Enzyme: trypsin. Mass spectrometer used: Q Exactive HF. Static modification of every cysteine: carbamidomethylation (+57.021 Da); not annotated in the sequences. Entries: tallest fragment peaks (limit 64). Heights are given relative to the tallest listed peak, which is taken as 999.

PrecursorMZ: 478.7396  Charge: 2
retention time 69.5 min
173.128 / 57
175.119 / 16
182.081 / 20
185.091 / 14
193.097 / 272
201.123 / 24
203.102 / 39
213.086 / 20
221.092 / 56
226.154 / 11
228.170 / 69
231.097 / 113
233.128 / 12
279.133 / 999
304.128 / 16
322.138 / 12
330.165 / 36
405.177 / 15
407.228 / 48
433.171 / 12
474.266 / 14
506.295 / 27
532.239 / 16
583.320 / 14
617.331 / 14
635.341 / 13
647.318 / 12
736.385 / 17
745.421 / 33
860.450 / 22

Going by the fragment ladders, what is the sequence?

The precursor is at m/z 478.7396, its charge is 2+, and its neutral mass is 955.465 Da.

Here is the y series, read from the C-terminus and starting from water plus a proton (19.018):
y1 182.081: +163.063 = Y
y2 279.133: +97.052 = P
y3 407.228: +128.095 = K
y4 506.295: +99.067 = V
y5 635.341: +129.046 = E
y6 736.385: +101.044 = T
From the last y ion up to MH+: 220.09 = a gap, perhaps G + Y

b ladder (N-terminus first), start = proton (1.007):
b2 221.092: +220.085 = a gap, perhaps G + Y
b3 322.138: +101.046 = T

What the steps support is <220.085>TEVKPY; they leave the rest open.

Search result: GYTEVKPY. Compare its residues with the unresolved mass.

The gap of 220.085 is GY, calculated 220.085.
Calculated mass 955.465 Da; observed 955.465 Da.

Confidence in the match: very strong
Peak assignments:
m/z 182.081: y(1)
m/z 193.097: a(2)
m/z 203.102: int(TE-28)
m/z 213.086: int(TE-18)
m/z 221.092: b(2)
m/z 226.154: int(KP)
m/z 228.170: int(VK)
m/z 231.097: int(TE)
m/z 279.133: y(2)
m/z 304.128: b(3)-18
m/z 322.138: b(3)
m/z 330.165: int(TEV)
m/z 407.228: y(3)
m/z 433.171: b(4)-18
m/z 506.295: y(4)
m/z 532.239: b(5)-18
m/z 617.331: y(5)-18
m/z 635.341: y(5)
m/z 736.385: y(6)